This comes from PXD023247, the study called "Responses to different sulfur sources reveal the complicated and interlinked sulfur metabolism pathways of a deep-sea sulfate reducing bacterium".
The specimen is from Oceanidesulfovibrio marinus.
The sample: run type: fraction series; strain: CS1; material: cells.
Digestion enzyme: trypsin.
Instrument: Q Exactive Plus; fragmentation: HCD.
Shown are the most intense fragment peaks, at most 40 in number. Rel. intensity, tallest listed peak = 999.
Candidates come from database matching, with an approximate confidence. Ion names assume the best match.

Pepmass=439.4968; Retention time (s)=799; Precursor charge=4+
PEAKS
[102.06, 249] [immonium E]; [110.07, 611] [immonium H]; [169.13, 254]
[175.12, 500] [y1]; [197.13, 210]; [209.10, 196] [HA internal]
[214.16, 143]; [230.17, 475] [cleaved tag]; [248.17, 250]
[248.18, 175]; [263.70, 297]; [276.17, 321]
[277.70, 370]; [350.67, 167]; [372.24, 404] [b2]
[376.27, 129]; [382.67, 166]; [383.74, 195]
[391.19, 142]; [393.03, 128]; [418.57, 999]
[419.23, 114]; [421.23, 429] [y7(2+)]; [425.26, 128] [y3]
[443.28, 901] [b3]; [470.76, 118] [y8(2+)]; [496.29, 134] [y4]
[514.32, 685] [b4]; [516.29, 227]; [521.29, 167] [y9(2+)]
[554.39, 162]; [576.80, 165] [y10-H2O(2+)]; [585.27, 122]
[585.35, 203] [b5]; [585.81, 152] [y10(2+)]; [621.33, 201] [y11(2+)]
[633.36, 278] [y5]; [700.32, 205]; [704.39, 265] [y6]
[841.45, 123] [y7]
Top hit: (tmt)-AAAAAETVHAHAHLR (confidence 0.99)
Modified residues: a TMT 6/10/11-plex tag on the N-terminus; Molecular formula: C73[13C]4H124N25[15N]O21; Precursor mass error: +2.4 ppm; Intensity explained: 57%; Protein match: Rubrerythrin family protein (DQK91_17010, A0A6P1ZDZ5); Location: 43-57; Organism: Oceanidesulfovibrio marinus; Neutral mass: 1753.958 Da